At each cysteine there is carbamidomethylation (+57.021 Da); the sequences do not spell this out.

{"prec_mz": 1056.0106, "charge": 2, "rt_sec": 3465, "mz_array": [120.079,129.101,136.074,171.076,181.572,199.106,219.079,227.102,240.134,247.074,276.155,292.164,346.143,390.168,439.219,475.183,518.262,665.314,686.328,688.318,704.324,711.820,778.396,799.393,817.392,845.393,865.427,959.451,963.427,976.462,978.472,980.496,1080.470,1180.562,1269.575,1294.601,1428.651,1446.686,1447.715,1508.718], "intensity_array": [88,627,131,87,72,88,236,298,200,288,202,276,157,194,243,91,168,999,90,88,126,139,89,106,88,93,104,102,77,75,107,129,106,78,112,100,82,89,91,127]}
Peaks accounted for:
- y2, 276.155
- y3, 439.219
- y5, 665.314
- y6, 778.396
- y7, 865.427
- y10, 1180.562
- y11, 1294.601
- y13, 1508.718
- b2, 247.074
- b3, 346.143
- b4, 475.183
- b6, 704.324
- b13, 1446.686
- b6-H2O, 686.328
- b7-H2O, 799.393
- a2, 219.079
- internal PE-CO, 199.106
- internal PE, 227.102
- internal YK, 292.164
- internal PEYK, 518.262
- immonium Y, 136.074
Peptide matches:
* DMVEKTINSDISIPEYKE	high
PTMs: none; Chemical formula: C91H147N21O34S; Mass error: -3.5 ppm; Explained intensity: 61%; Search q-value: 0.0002; Precursor neutral mass: 2110.007 Da; Stretches of unproven order: D1-M2, S9-I11, P14-E15, K17-E18

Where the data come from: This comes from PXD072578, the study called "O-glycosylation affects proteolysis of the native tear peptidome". Taxon: Homo sapiens. Tear proteins reduced (DTT) and alkylated (IAA), passed through 10 kDa filter; filtrate peptides desalted on Strata-X SPE; nanoLC on Ultimate3000 with Orbitrap Eclipse, HCD-product-dependent ETD/EThcD; Byonic search. Sample details: material: tear fluid; extract: endogenous peptides (10 kDa filtrate). Proteolytic digestion was not part of the sample preparation. Acquired on Orbitrap Eclipse with HCD.